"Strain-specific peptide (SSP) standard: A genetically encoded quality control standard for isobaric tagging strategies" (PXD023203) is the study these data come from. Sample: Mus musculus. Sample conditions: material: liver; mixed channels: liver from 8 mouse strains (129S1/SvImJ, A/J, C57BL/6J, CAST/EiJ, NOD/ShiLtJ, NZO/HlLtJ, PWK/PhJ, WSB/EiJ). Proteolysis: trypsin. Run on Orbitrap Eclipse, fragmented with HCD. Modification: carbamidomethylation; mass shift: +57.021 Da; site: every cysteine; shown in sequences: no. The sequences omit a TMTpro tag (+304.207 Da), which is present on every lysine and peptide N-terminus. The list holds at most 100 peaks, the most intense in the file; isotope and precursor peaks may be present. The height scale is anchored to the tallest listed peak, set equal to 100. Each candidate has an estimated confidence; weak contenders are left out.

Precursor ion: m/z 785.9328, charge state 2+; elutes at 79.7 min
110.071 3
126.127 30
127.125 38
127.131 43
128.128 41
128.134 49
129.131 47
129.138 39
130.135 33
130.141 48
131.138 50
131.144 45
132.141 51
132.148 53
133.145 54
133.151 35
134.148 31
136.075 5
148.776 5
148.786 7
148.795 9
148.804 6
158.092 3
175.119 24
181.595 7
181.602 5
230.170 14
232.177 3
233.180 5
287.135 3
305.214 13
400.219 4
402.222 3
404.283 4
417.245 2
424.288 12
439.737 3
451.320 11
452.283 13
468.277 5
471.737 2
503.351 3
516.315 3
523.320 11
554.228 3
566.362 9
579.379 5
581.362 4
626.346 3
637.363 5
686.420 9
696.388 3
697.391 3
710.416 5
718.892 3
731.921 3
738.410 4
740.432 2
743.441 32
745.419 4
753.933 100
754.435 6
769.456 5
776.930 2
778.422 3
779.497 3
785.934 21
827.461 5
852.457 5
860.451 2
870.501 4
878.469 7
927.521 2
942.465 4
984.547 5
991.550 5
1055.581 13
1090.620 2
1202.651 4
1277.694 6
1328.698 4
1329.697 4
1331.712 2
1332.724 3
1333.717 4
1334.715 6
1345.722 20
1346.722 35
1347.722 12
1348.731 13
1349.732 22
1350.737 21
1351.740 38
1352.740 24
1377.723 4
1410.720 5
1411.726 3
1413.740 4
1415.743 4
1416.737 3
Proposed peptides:
1. FANTM(ox)GLVIER [0.99]
Elemental formula: C63[13C]7H116N16[15N]2O20S
Intensity explained: 69%
Cleavages seen: 9 of 10
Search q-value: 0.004
Protein match: 3-hydroxyanthranilate 3,4-dioxygenase (Haao, Q78JT3)
Residues: 96-106
Species: Mus musculus
Residues the ladder does not order: I9-E10
Ions assigned:
- 175.12: y1
- 417.25: y3
- 516.32: y4
- 686.42: y6
- 452.28: b1
- 523.32: b2
- 637.36: b3
- 738.41: b4
- 942.47: b6
- 158.09: y1-NH3
- 287.14: y2-NH3
- 400.22: y3-NH3
- 769.46: y7-CH4SO
- 870.50: y8-CH4SO
- 984.55: y9-CH4SO
- 1055.58: y10-CH4SO
- 878.47: b6-CH4SO
- 991.55: b7-CH4SO
- 1090.62: b8-CH4SO
- 424.29: a1
- 710.42: a4
- 753.93: p-CH4SO²⁺
- 776.93: p-H2O²⁺
- 785.93: p²⁺
- 305.21: tag ion
- 126.13: reporter
- 127.13: reporter
- 127.13: reporter
- 128.13: reporter
- 128.13: reporter
- 129.13: reporter
- 129.14: reporter
- 130.14: reporter
- 130.14: reporter
- 131.14: reporter
- 131.14: reporter
- 132.14: reporter
- 132.15: reporter
- 133.15: reporter
- 133.15: reporter
- 134.15: reporter
- 754.44: p-CH4SO²⁺ M+1